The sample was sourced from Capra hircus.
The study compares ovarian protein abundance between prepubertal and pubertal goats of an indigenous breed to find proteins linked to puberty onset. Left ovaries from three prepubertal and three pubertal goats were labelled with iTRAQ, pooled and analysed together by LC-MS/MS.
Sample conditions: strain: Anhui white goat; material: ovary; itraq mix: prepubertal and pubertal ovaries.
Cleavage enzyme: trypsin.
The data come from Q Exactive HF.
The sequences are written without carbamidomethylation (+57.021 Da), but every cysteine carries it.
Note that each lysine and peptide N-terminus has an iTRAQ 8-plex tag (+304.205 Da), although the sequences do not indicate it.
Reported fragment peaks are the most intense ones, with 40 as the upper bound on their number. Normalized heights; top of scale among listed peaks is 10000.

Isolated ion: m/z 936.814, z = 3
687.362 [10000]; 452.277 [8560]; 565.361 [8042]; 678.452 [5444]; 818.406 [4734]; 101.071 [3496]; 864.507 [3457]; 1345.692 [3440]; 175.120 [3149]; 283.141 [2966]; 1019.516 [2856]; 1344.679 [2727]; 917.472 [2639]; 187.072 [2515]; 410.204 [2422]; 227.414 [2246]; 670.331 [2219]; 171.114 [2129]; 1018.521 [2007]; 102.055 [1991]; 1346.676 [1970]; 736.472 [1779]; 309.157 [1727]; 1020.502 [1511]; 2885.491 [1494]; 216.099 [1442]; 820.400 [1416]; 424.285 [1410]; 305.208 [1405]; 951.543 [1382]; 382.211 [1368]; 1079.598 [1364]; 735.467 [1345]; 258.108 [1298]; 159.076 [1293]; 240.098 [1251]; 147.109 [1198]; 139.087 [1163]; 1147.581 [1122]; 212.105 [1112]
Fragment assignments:
687.36 → y6+
452.28 → b1+
565.36 → b2+
678.45 → b3+
818.41 → y7+
101.07 → imm Q
864.51 → b5+
1345.69 → y12+ iso1
175.12 → y1+
283.14 → internal-PGQ
1344.68 → y12+
917.47 → y8+
187.07 → internal-GE
670.33 → y6-NH3+
171.11 → internal-IG
1018.52 → y9+
102.06 → imm E
216.10 → internal-SQ
424.29 → a1+
951.54 → b6+
382.21 → internal-PGQV
1079.60 → b7+
735.47 → b4+
258.11 → internal-EQ
159.08 → internal-GE-CO
240.10 → internal-EQ-H2O
Likeliest peptide: FIIGESQAGEQPTQTVMPGQVMR
Certainty: almost certain, 99%
Competing matches: none close
Theoretical neutral mass: 2807.4253 Da; Bond coverage: 13 of 22; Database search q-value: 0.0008